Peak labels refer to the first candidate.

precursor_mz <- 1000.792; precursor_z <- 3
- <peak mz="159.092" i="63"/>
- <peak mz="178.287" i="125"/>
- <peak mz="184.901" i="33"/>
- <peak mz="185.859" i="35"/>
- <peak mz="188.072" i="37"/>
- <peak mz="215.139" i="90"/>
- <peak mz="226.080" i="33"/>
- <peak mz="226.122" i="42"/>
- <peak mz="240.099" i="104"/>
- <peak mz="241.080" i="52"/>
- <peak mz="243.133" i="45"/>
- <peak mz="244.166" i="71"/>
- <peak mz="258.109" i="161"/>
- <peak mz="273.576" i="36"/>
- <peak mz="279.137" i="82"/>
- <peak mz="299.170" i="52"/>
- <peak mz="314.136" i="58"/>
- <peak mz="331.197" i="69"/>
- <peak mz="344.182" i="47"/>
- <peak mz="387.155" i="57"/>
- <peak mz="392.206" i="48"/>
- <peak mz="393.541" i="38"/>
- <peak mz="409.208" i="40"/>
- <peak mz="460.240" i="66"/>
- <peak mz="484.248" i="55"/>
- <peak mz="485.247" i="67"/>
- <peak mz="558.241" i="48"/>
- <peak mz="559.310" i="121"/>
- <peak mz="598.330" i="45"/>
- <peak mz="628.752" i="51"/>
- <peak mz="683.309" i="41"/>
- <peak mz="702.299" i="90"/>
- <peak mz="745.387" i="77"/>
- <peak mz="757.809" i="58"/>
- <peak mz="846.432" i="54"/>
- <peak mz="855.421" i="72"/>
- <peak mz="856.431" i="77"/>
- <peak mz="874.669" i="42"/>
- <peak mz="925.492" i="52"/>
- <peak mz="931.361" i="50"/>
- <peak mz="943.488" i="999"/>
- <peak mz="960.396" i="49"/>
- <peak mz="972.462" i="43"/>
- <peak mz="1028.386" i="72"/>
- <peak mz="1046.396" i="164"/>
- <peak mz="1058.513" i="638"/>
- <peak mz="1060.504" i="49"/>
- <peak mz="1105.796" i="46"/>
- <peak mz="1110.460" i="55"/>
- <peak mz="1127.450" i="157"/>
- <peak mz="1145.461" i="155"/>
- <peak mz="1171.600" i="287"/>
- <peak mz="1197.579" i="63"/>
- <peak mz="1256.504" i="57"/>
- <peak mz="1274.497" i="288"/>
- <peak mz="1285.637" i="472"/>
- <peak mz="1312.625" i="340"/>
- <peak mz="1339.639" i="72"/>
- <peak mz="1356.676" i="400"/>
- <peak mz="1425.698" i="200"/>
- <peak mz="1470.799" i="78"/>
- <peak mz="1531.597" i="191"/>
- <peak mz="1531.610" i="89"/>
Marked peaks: 159.092 immonium W; 215.139 internal EL-CO; 226.080 b2-H2O; 240.099 internal EQ-H2O; 243.133 internal EL; 244.166 y2; 258.109 internal EQ; 299.170 internal LAN; 314.136 internal DPT; 331.197 y3; 460.240 y4; 559.310 y5; 628.752 b11-H2O^2; 745.387 y6; 846.432 y7; 855.421 y15-NH3^2; 931.361 b8; 943.488 y8; 1028.386 b9-H2O; 1046.396 b9; 1058.513 y9; 1127.450 b10-H2O; 1145.461 b10; 1171.600 y10; 1256.504 b11-H2O; 1274.497 b11; 1285.637 y11; 1339.639 y12-NH3; 1356.676 y12; 1531.597 b13
Proposed peptides:
1. ENAEKDEDDVEQELANLDPTWVESPK: very strong, 99%
Formula: C127H194N32O52
Intensity explained: 70%
Bonds covered: 16 of 25
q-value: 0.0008
Protein match: SRSF protein kinase 2 (Srpk2, O54781)
Measured neutral mass: 2999.354 Da

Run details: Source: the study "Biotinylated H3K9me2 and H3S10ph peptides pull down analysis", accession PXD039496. In terms of species, the sample is from Mus musculus. Sample details: strain: EGFP-SSC cell line; material: spermatogonial stem cell lysate; time: 48 h differentiation co-culture; extract: biotin-streptavidin peptide pull-down, on-bead digest. enzyme=trypsin. Acquired on Orbitrap Fusion Lumos. Fragment m/z values are singly charged equivalents where a charge could be assigned, and as recorded otherwise.